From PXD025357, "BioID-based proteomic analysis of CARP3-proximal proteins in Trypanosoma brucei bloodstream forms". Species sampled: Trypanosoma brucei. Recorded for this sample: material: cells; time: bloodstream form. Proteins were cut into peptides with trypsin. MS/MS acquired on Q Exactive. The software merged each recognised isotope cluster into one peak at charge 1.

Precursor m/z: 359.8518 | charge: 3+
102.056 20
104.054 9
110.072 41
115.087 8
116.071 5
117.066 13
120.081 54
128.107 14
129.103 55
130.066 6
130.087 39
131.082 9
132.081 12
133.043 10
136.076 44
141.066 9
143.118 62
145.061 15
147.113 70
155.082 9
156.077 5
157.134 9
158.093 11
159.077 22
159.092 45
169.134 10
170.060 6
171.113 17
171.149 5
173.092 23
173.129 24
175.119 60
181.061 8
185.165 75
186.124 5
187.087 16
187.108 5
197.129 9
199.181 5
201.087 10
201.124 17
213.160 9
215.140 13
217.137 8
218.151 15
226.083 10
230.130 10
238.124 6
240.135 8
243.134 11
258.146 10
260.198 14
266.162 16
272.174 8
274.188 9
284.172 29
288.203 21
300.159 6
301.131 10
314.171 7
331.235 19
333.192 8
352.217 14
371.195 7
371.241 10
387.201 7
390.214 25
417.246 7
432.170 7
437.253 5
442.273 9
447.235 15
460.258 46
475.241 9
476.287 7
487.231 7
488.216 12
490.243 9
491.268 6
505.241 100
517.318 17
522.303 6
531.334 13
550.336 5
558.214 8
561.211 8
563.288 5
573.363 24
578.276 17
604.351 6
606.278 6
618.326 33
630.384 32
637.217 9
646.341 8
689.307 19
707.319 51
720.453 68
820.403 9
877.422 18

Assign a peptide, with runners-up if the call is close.
VTGIEMYHK
Estimated confidence: 99%

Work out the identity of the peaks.
* 147.11 = y1
* 284.17 = y2
* 447.24 = y3
* 578.28 = y4
* 707.32 = y5
* 820.40 = y6
* 877.42 = y7
* 201.12 = b2
* 258.15 = b3
* 129.10 = y1-H2O
* 130.09 = y1-NH3
* 266.16 = y2-H2O
* 689.31 = y5-H2O
* 240.14 = b3-H2O
* 173.13 = a2
* 432.17 = int(MYH)
* 561.21 = int(EMYH)
* 102.06 = imm(E)
* 104.05 = imm(M)
* 110.07 = imm(H)
* 136.08 = imm(Y)

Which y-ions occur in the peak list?
y1, y2, y3, y4, y5, y6 and y7.

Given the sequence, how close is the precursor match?
Referenced to the computed m/z of 359.8514, the error is +1.0 ppm.

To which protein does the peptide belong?
Elongation factor TU, putative (Tb10.389.0070, Q388R1), residues 272 to 280.